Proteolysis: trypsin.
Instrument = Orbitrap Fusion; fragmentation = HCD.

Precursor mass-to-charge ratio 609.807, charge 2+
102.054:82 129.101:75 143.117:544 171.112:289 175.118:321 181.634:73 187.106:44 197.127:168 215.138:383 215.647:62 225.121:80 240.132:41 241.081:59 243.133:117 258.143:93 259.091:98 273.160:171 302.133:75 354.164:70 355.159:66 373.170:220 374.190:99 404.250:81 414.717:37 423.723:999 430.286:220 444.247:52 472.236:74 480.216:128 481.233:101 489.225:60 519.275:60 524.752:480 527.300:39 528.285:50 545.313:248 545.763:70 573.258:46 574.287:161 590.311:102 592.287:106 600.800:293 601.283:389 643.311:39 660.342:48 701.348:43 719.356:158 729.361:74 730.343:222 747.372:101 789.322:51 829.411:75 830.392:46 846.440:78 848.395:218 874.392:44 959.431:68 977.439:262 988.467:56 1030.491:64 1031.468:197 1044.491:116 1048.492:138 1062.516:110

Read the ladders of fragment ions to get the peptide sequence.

The precursor appears at m/z 609.807 with charge 2+; its neutral mass is 1217.599 Da.

y series | from C-terminus | start H2O + H+ (19.018):
y1 175.118: +156.100 = R
y3 430.286: +255.168 = tentatively R + V, order unknown
y4 545.313: +115.027 = D
y5 660.342: +115.029 = D
y6 747.372: +87.030 = S
y7 846.440: +99.068 = V
y9 1048.492: +202.052 = tentatively D + S, order unknown
Last y -> MH+ (whole peptide): 170.11 = tentatively A + V, or G + L/I, order unknown

Beginning at a proton (1.007), read the b ions from the N-terminus:
b2 171.112: +170.105 = tentatively A + V, or G + L/I, order unknown
b3 258.143: +87.031 = S
b4 373.170: +115.027 = D
b5 472.236: +99.066 = V
b 789.322: +317.086 = a stretch that the mass alone does not identify
b 1044.491: +255.169 = tentatively R + V, order unknown
Interval from the last b ion to the full peptide (MH+ less H2O): 156.11 = R

Combined: [170.105 Da]SDVSDD[255.169 Da]R. These steps give only the mass of each gap.

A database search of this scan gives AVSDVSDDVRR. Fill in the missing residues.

170.105 Da is AV, whose residues add up to 170.106.
255.169 Da is VR, whose residues add up to 255.170.
Calculated mass 1217.600 Da; observed 1217.599 Da.

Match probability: 0.99
Marked peaks:
423.723	y(7) 2+
143.117	a(2)
524.752	y(9) 2+
175.118	y(1)
600.800	parent-H2O 2+
171.112	b(2)
545.313	y(4)
730.343	y(6)-NH3
373.170	b(4)
430.286	y(3)
1031.468	y(9)-NH3
574.287	y(10) 2+
1048.492	y(9)
1044.491	b(10)
747.372	y(6)
481.233	y(8) 2+
374.190	y(6) 2+
258.143	b(3)
846.440	y(7)
829.411	y(7)-NH3
302.133	internal VSD
472.236	b(5)
729.361	y(6)-H2O
355.159	b(4)-H2O
1030.491	y(9)-H2O
789.322	b(8)
528.285	y(4)-NH3
660.342	y(5)
187.106	internal VS
240.132	b(3)-H2O
643.311	y(5)-NH3
527.300	y(4)-H2O
414.717	y(7)-H2O 2+